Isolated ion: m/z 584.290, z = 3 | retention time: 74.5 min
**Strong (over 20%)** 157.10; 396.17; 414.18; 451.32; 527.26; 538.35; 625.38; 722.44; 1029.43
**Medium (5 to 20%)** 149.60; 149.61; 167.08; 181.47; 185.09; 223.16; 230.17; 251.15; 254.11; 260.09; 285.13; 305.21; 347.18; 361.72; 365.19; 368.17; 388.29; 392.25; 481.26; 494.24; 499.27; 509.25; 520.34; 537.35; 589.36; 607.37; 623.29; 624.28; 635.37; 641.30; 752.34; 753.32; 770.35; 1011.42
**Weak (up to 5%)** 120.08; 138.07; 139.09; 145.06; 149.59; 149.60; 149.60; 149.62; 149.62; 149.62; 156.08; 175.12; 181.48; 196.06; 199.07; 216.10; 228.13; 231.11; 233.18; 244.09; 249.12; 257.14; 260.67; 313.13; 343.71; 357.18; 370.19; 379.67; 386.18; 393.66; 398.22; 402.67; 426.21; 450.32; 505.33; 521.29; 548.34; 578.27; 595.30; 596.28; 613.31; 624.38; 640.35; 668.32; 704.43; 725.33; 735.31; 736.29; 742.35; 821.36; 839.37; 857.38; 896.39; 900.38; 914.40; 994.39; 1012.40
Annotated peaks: 451.32: y1, 538.35: y2, 625.38: y3, 722.44: y4, 361.72: y4++, 414.18: b3, 527.26: b4, 641.30: b5, 770.35: b6, 857.38: b7, 914.40: b8, 1029.43: b9, 520.34: y2-H2O, 260.67: y2-H2O++, 607.37: y3-H2O, 704.43: y4-H2O, 396.17: b3-H2O, 509.25: b4-H2O, 623.29: b5-H2O, 624.28: b5-NH3, 752.34: b6-H2O, 753.32: b6-NH3, 839.37: b7-H2O, 896.39: b8-H2O, 1011.42: b9-H2O, 1012.40: b9-NH3, 249.12: a2, 386.18: a3, 499.27: a4, 613.31: a5, 742.35: a6, 145.06: internal SG, 157.10: internal PS-CO, 167.08: internal PS-H2O, 185.09: internal PS, 216.10: internal NE-CO, 223.16: internal HL-CO, 228.13: internal LN, 244.09: internal NE, 251.15: internal HL, 257.14: internal FH-CO, 260.09: internal SGD, 285.13: internal FH, 357.18: internal LNE, 365.19: internal HLN, 398.22: internal FHL, 494.24: internal HLNE, 120.08: imm(F), 305.21: intact tag
Peptide: EFHLNESGDPSSK[+304.2071]
Assignment confidence: 99%
Modified residues: a TMTpro tag on K13 | Matched intensity: 76% | Cleavages seen: 10 of 12 | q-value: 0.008 | Observed mass: 1749.848 Da

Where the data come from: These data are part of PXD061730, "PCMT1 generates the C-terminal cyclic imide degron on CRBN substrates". Species in the dataset: Homo sapiens and Mus musculus. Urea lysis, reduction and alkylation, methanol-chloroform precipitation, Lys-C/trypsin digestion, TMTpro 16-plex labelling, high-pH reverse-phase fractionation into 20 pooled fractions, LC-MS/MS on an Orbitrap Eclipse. Sample conditions: run type: fraction series; material: hippocampus; tmt channels: wild type and Crbn knockout mice (4 each); fraction: 10. The digest was prepared with trypsin. The peptide ions were fragmented by HCD; the mass spectrometer was Orbitrap Eclipse.